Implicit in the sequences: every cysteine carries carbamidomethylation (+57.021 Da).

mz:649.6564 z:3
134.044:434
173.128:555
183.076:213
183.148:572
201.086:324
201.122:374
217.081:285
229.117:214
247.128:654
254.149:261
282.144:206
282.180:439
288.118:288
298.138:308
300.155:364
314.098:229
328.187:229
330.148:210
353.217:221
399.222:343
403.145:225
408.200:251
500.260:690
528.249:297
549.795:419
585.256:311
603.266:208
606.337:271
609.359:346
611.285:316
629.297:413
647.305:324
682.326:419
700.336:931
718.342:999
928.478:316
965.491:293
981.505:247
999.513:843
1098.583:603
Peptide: EAVVM(ox)TAPIAVLDSEASLD
Assignment confidence: 99%
Alternative assignments: none found
Modified residues: oxidation on M5 | Chemical formula: C83H139N19O32S | Theoretical neutral mass: 1945.9554 Da | Precursor error: -4.1 ppm | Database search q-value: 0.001 | Observed mass: 1945.947 Da | Termini: one end was not made by the enzyme
Labelled peaks: {"134.044": "y1", "173.128": "int. SL-CO", "183.076": "b2-H2O", "201.086": "b2", "201.122": "int. SL", "217.081": "int. SE", "229.117": "y2-H2O", "247.128": "y2", "282.144": "b3-H2O", "282.180": "int. API", "288.118": "int. SEA", "300.155": "b3", "328.187": "int. VLD", "353.217": "int. APIA", "399.222": "b4", "403.145": "int. DSEA", "528.249": "b5-H2O", "603.266": "y6-H2O", "609.359": "int. PIAVLD", "629.297": "b6-H2O", "647.305": "b6", "700.336": "b7-H2O", "718.342": "b7", "928.478": "b9", "981.505": "b10-H2O", "999.513": "b10", "1098.583": "b11"}

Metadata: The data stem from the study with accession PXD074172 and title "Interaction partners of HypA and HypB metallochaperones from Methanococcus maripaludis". The sample material stems from Methanococcus maripaludis. Conditions of this sample: material: Strep-Tactin affinity-purified protein complexes. Digestion protease: trypsin. Spectra from Orbitrap Fusion Lumos.